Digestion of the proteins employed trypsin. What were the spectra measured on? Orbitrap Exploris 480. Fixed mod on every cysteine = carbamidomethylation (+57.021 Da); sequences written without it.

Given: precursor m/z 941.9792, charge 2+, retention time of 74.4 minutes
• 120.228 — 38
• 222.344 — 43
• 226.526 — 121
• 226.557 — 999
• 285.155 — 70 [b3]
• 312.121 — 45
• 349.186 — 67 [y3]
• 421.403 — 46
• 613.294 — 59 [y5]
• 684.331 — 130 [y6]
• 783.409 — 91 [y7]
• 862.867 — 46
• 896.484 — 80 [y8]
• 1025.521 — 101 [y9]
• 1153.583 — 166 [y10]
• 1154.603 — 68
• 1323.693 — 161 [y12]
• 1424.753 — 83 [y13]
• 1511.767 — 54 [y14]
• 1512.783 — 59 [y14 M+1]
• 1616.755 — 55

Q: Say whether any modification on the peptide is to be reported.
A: No reportable modification.

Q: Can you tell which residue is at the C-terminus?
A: R, that is, arginine.

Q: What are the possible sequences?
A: VANSSTGLQELVATYSSR - 99%

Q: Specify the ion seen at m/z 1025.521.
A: Peak m/z 1025.521 -> y9: the last 9 residues (ELVATYSSR), charge 1+.

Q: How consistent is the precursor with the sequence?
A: The computed m/z is 941.9789; the error is therefore +0.3 ppm.

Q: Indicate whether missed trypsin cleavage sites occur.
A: Zero.